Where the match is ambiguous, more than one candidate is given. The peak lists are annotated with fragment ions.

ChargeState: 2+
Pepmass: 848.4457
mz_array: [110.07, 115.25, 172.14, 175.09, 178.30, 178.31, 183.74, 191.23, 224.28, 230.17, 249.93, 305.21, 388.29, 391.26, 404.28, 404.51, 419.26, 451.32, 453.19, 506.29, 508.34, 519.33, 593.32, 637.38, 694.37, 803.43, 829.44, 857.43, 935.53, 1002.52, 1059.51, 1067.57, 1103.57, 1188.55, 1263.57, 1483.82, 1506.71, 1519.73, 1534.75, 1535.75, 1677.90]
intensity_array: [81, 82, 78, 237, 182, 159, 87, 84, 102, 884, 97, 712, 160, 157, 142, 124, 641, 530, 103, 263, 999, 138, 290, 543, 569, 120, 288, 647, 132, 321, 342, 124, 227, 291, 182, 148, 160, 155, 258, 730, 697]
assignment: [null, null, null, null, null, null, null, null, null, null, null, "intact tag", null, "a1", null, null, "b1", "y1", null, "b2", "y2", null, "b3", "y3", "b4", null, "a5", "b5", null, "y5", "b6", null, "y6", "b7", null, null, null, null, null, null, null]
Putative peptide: (tmtpro)-NSSTYW(ox)EGK(tmtpro) [very likely, 90%]
Mods: a TMTpro tag on the N-terminus, oxidation on W6 and a TMTpro tag on K9 | Formula: C63[13C]14H116N14[15N]4O24 | Calculated monoisotopic mass: 1694.8761 Da | Precursor mass error: +0.4 ppm

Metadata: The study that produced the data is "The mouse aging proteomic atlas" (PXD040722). Organism(s): Mus musculus. Proteolytic enzyme: trypsin. Spectra were acquired on Orbitrap Fusion Lumos.